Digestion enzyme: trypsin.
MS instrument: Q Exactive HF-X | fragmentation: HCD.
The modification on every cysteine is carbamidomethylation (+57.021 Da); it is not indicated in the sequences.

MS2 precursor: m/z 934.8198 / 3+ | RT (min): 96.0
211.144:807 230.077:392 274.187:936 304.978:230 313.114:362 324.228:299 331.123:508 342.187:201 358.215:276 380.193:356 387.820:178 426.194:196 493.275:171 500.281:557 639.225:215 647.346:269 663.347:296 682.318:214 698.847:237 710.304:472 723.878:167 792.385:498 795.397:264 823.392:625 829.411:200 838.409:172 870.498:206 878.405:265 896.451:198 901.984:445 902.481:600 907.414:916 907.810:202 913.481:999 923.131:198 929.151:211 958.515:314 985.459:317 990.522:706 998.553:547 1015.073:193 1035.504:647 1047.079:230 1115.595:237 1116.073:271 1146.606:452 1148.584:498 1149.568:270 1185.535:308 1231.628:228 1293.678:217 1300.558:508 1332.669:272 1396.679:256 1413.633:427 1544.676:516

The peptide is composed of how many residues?
Length: 23 residues.

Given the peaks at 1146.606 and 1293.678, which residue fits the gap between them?
The gap is 147.072, which matches phenylalanine (F), residue mass 147.068.

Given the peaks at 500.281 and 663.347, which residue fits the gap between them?
gap=163.066; residue=tyrosine (Y); residue mass=163.063

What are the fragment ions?
913.481 → prec-CH4SO+++
274.187 → y2+
907.414 → y7+
211.144 → int LP
990.522 → y16++
1035.504 → y8+
823.392 → b7+
500.281 → y4+
331.123 → b3+
792.385 → y6+
1148.584 → y9+
710.304 → b6+
1146.606 → b10+
230.077 → b2+
313.114 → b3-H2O+
380.193 → int IEH
324.228 → int LLP
663.347 → y5+
1332.669 → y11-CH4SO+
647.346 → b11++
795.397 → a7+
1396.679 → y11+
1115.595 → y18++
698.847 → y11++
1047.079 → y17++
1231.628 → y10-CH4SO+
1293.678 → b11+
929.151 → prec-NH3+++
426.194 → b4-H2O+
1015.073 → y17-CH4SO++
493.275 → int IEHL

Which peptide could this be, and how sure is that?
#1 DNTIEHLLPLFLTM[+15.9949]LKDEYPEVR [99%]

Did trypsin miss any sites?
Number missed: 1, directly after K16.